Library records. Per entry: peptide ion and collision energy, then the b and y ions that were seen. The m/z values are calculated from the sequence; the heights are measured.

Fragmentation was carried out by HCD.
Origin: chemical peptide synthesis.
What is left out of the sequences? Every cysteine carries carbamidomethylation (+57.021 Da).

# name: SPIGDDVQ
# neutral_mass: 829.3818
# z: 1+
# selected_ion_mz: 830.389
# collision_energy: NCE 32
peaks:
147.0764 [390] y1
185.0921 [440] b2
246.1448 [230] y2
298.1761 [310] b3
355.1976 [310] b4
470.2245 [450] b5
585.2515 [999] b6
646.3043 [100] y6
684.3199 [420] b7
743.3570 [220] y7
$$$$

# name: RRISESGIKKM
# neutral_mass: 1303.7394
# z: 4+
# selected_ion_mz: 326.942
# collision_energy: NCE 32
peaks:
150.0583 [100] y1
157.1084 [60] b2²⁺
213.6504 [20] b3²⁺
257.1664 [220] b4²⁺
278.1533 [260] y2
321.6877 [410] b5²⁺
332.1965 [20] y6²⁺
365.2037 [260] b6²⁺
385.9034 [50] b10³⁺
393.7145 [999] b7²⁺
406.2483 [230] y3
450.2565 [130] b8²⁺
514.3040 [300] b9²⁺
576.3538 [30] y5
786.4217 [120] b7
$$$$

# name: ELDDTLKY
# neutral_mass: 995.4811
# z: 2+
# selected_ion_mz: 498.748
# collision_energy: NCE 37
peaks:
182.0812 [559] y1
243.1339 [50] b2
310.1761 [999] y2
423.2602 [120] y3
524.3079 [130] y4
639.3348 [120] y5
754.3618 [240] y6
$$$$

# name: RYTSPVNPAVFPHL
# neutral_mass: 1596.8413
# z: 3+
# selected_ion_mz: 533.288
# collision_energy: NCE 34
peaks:
132.1019 [140] y1
254.6293 [10] b4²⁺
269.1608 [370] y2
303.1557 [110] b5²⁺
366.2136 [919] y3
390.7238 [350] y7²⁺
409.7114 [60] b7²⁺
421.2194 [30] b3
458.2378 [20] b8²⁺
508.2514 [999] b4
513.2820 [190] y4
605.3042 [30] b5
612.3504 [190] y5
683.3875 [190] y6
704.3726 [579] b6
780.4403 [300] y7
818.4155 [519] b7
894.4832 [50] y8
986.5054 [20] b9
993.5516 [30] y9
$$$$

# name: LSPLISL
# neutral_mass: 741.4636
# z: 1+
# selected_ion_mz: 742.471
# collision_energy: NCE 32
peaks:
201.1234 [120] b2
219.1339 [160] y2
298.1761 [639] b3
332.2180 [220] y3
411.2602 [999] b4
524.3442 [260] b5
542.3548 [779] y5
611.3763 [130] b6
$$$$

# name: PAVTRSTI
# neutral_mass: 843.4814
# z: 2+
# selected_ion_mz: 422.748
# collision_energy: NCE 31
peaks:
132.1019 [30] y1
169.0972 [290] b2
263.1608 [20] b5²⁺
268.1656 [20] b3
357.2007 [20] b7²⁺
476.2827 [30] y4
577.3304 [270] y5
676.3988 [659] y6
713.3940 [20] b7
747.4359 [999] y7
$$$$

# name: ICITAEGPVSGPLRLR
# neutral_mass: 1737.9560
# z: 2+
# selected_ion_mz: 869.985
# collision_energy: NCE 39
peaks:
175.1190 [410] y1
274.1220 [999] b2
288.2030 [90] y2
387.2061 [90] b3
488.2537 [40] b4
497.8115 [100] y9²⁺
526.3222 [450] y10²⁺
626.3621 [70] y12²⁺
676.8859 [50] y13²⁺
711.4624 [50] y6
733.4279 [80] y14²⁺
798.4944 [80] y7
813.4432 [160] y15²⁺
994.6156 [80] y9
1051.6371 [190] y10
1180.6797 [50] y11
1251.7168 [60] y12
1352.7645 [70] y13
1451.7675 [30] b14
1465.8485 [50] y14
$$$$

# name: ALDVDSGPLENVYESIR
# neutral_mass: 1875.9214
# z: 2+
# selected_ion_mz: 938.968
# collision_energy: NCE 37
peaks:
175.1190 [270] y1
185.1284 [539] b2
288.2030 [80] y2
300.1554 [999] b3
375.2350 [340] y3
399.2238 [30] b4
504.2776 [150] y4
514.2507 [30] b5
610.3195 [50] y10²⁺
667.3409 [350] y5
766.4094 [130] y6
880.4523 [420] y7
1009.4949 [280] y8
1122.5790 [100] y9
1219.6317 [539] y10
1276.6532 [430] y11
1363.6852 [470] y12
1478.7122 [350] y13
1577.7805 [40] y14
1692.8075 [30] y15
$$$$

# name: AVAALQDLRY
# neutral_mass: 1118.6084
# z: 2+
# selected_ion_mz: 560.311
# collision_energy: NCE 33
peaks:
171.1128 [529] b2
182.0812 [70] y1
242.1499 [470] b3
313.1870 [170] b4
338.1823 [60] y2
347.6796 [20] y5²⁺
404.2216 [70] y6²⁺
426.2711 [20] b5
451.2664 [450] y3
566.2933 [250] y4
694.3519 [549] y5
807.4359 [539] y6
878.4730 [490] y7
949.5101 [999] y8
1048.5786 [10] y9
$$$$